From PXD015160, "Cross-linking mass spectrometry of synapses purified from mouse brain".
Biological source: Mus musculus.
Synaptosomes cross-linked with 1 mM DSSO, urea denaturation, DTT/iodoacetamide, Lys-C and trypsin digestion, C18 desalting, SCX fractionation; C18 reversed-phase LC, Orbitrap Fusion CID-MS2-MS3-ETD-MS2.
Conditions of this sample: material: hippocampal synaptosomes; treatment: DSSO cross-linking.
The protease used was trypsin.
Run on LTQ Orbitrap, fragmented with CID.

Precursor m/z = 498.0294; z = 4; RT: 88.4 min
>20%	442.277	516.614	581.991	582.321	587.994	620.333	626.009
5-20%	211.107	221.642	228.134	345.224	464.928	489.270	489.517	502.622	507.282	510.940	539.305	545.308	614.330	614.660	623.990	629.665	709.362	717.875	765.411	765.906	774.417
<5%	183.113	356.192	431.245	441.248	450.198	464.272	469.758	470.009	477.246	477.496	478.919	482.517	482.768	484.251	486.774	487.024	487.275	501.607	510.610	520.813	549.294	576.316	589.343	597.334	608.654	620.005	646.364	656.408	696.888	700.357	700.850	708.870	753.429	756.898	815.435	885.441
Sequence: LNQQLTNHIRDTLPGLR [very strong]
Mods: none | Molecular formula: C85H145N29O26 | Calculated mass: 1988.0916 Da | Share of listed intensity explained: 61% | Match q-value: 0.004 | Protein: Dynamin-1 (Dnm1, P39053) | Protein positions: 281-297 | Precursor neutral mass: 1988.088 Da
Ion assignments:
- y3+, 345.224
- y4+, 442.277
- y4++, 221.642
- y6+, 656.408
- y8++, 464.272
- y9++, 520.813
- y10++, 589.343
- y11++, 646.364
- y11+++, 431.245
- y12++, 696.888
- y12+++, 464.928
- y13++, 753.429
- y13+++, 502.622
- y14+++, 545.308
- y15+++, 587.994
- y15++++, 441.248
- y16+++, 626.009
- y16++++, 469.758
- b2+, 228.134
- b3+, 356.192
- b4+, 484.251
- b5+, 597.334
- b12++, 717.875
- b12+++, 478.919
- b13++, 774.417
- b13+++, 516.614
- b2-NH3+, 211.107
- b12-H2O++, 708.870
- b12-NH3++, 709.362
- b13-H2O++, 765.411
- b13-NH3++, 765.906
- y16++++ 13C, 470.009